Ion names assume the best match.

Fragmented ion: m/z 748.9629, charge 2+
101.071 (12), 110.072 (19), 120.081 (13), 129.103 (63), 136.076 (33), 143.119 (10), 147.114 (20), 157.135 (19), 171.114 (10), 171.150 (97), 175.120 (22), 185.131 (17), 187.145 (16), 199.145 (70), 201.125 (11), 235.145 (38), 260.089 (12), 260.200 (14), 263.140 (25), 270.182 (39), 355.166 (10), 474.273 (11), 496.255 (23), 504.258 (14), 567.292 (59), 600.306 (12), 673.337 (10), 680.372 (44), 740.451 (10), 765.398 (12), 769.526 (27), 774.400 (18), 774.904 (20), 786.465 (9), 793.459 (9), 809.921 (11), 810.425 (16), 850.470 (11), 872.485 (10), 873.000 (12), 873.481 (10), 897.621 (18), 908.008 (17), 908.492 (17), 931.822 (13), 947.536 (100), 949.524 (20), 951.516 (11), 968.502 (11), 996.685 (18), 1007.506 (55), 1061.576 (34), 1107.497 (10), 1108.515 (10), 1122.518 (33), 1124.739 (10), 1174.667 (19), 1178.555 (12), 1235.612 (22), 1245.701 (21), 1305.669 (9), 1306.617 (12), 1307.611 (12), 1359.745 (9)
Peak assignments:
147.11 → y1
260.20 → y2
769.53 → y7
897.62 → y8
996.69 → y9
1124.74 → y10
260.09 → b3
600.31 → b6
129.10 → y1-H2O
355.17 → b4-H2O
740.45 → prec-NH3++
101.07 → Imm-Q
Rank 1: N[Deamidated]GSIQVKPLVSLLK
Conf.: fairly high
Molecular formula: C68H121N17O20; Calculated mass: 1495.8974 Da; Precursor error: +9.3 ppm; Matched intensity: 16%; Bond coverage: 7 of 13; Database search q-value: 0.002; Taxon: Acididesulfobacillus acetoxydans

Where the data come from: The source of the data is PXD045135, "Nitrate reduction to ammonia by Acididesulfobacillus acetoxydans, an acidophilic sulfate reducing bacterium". Origin (species): Acididesulfobacillus acetoxydans. Sample conditions: strain: DSM 29876; material: cells; medium: anoxic basal medium with glycerol and yeast extract; time: mid-exponential phase; treatment: nitrate as electron acceptor (20 mM nitrate). The protease used was trypsin. These are HCD spectra acquired on Orbitrap Exploris 480.